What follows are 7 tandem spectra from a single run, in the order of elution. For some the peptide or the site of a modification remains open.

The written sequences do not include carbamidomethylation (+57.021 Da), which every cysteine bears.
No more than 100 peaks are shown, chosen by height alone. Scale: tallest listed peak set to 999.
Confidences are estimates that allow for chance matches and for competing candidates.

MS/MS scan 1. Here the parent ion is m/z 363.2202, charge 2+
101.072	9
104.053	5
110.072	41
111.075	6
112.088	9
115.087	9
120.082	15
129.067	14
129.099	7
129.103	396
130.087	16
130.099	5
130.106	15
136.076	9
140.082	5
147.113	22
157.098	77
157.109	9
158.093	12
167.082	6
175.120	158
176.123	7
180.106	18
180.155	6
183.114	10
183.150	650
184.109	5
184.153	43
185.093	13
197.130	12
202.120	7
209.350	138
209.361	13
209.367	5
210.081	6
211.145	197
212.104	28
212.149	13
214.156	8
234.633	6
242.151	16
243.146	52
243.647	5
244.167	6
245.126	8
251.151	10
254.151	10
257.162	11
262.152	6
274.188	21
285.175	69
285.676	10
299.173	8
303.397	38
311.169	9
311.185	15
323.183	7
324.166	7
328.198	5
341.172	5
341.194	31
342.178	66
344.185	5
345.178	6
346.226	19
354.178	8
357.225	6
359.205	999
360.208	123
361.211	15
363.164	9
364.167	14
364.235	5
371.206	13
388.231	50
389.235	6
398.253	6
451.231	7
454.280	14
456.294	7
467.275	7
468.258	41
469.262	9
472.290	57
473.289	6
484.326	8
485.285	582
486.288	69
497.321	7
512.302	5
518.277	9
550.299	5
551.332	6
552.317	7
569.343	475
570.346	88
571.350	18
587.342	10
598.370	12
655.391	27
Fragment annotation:
175.120	y1 +R
262.152	y2 +S
359.205	y3 +P
472.290	y4 +I
569.343	y5 +P
285.175	y5 2+
157.098	b2 +GV
254.151	b3 +P
157.109	y1-H2O
158.093	y1-NH3
245.126	y2-NH3
341.194	y3-H2O
342.178	y3-NH3
454.280	y4-H2O
551.332	y5-H2O
552.317	y5-NH3
129.103	a2
167.082	int(PS-H2O)
183.150	int(PI-CO)
185.093	int(PS)
197.130	int(VP)
211.145	int(PI)
112.088	imm(R-NH3)
130.106	a2 isotope
176.123	y1 isotope
184.153	int(PI-CO) isotope
212.149	int(PI) isotope
285.676	y5 2+ isotope
360.208	y3 isotope
361.211	y3 2nd isotope
570.346	y5 isotope
571.350	y5 2nd isotope
Peptide: GVPIPSR (60%)

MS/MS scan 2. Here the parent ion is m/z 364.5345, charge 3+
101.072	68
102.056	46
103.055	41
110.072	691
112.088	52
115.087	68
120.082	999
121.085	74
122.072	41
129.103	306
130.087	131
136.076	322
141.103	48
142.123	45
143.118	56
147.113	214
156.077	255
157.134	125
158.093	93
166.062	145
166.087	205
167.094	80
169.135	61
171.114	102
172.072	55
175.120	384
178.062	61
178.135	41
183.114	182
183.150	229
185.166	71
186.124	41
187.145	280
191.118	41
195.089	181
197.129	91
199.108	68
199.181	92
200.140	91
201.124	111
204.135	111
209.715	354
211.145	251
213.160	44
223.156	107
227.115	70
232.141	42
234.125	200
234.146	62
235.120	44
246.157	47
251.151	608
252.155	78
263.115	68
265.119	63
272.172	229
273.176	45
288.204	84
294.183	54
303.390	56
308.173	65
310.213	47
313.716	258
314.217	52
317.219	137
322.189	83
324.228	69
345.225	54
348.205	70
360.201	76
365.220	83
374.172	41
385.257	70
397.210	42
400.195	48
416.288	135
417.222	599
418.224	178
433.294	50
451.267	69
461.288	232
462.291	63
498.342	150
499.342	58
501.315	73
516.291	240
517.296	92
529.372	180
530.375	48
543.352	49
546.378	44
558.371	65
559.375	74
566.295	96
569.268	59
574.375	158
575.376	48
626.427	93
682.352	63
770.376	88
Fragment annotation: -
Peptide: none found
Several fragments fit a peptide of similar m/z: LHPLIVGNAR [z=3] - y1 175.120, y2 246.157, b2 251.151, b3 348.205, y3 360.201, y4 417.222, b4 461.288, y5 516.291, b5 574.375

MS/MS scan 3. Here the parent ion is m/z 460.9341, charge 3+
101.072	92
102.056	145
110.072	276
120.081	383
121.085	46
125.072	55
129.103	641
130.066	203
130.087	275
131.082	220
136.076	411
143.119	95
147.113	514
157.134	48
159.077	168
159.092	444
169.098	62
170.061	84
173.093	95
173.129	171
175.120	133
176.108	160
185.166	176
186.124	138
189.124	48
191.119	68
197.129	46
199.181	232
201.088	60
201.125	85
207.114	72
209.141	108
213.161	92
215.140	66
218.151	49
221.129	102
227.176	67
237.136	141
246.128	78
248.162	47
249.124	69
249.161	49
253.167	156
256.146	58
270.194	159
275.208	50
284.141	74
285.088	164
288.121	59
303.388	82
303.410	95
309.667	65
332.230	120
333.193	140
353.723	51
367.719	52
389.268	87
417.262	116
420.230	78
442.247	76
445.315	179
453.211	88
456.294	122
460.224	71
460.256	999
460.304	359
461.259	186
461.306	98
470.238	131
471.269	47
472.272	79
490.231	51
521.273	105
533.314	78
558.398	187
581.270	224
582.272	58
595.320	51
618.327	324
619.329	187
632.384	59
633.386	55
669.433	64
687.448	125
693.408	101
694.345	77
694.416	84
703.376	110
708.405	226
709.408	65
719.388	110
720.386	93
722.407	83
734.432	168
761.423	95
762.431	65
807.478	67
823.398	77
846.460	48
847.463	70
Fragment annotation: -
Peptide: none found

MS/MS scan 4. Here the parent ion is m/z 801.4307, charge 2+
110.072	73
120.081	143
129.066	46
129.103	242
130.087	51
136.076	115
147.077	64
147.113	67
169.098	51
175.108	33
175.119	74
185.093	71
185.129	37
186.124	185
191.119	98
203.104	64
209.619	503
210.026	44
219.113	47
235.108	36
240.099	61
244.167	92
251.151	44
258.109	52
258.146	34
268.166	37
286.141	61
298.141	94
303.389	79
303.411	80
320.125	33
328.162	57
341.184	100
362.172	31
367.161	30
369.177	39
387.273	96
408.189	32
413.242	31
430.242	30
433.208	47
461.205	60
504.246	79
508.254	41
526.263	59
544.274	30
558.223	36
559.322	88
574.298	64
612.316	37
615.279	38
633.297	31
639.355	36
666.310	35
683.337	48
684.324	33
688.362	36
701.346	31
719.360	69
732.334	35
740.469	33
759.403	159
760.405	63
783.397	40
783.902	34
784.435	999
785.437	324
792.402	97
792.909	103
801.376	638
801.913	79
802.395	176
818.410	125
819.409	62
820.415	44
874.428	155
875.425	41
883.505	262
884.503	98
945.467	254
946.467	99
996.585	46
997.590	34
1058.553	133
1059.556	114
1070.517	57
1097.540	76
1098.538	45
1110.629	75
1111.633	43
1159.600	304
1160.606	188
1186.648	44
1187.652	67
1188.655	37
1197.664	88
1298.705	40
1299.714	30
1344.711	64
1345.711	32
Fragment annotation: -
Peptide: no confident match
Several fragments fit a peptide of similar m/z: EQGKTLADAEGDVLR [z=2] - y1 175.119, b2 258.109, y3 387.273, b5 544.274, y5 559.322, y6 688.362, y7 759.403, y8 874.428, y9 945.467, y10 1058.553, y11 1159.600, y13 1344.711

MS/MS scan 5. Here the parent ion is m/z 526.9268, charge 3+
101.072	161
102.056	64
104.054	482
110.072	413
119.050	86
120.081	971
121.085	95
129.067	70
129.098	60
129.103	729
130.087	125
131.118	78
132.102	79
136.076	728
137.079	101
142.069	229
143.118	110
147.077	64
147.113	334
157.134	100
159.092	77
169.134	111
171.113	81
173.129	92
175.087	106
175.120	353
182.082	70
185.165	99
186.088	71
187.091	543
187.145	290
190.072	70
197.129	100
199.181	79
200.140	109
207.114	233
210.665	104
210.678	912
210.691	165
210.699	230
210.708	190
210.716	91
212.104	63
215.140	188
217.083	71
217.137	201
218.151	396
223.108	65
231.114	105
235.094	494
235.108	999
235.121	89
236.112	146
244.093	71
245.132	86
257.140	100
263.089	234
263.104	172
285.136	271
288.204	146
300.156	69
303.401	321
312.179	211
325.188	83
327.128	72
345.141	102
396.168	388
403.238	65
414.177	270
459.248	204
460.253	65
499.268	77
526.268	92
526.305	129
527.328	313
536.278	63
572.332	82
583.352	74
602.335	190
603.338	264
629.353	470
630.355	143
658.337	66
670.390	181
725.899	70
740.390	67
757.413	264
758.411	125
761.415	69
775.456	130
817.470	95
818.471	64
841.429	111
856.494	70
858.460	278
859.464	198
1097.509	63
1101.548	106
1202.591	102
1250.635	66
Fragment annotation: -
Peptide: no confident match

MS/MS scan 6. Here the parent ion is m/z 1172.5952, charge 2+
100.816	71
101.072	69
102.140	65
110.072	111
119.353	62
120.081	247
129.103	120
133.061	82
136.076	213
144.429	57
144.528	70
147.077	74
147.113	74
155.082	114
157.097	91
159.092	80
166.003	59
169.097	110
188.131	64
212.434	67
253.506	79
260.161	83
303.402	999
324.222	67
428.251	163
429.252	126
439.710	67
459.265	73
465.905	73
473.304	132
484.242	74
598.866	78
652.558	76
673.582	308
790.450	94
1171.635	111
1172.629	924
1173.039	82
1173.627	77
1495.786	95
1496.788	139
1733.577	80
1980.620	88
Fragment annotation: -
Peptide: unassigned

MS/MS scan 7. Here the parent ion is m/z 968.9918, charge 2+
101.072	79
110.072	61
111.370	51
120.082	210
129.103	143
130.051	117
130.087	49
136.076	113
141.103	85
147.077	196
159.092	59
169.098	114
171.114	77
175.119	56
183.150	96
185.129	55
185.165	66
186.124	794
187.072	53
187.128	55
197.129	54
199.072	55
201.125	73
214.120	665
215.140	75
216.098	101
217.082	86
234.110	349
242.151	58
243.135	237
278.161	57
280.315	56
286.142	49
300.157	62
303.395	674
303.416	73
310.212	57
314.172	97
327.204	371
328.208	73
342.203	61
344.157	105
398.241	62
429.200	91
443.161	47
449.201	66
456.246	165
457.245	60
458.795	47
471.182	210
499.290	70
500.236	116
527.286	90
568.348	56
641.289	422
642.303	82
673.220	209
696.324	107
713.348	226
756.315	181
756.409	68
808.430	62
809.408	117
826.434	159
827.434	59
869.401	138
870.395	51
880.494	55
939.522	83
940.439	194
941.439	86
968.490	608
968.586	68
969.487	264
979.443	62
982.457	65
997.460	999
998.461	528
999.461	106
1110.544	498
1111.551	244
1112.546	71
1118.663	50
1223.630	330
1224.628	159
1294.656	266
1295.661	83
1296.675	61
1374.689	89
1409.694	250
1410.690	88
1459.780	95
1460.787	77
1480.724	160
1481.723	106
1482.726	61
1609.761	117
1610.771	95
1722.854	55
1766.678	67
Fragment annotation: -
Peptide: not identified

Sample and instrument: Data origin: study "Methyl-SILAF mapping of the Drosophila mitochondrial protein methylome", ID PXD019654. The biological material was derived from Drosophila melanogaster. Peptides were generated by digestion with trypsin. Fragmentation | HCD.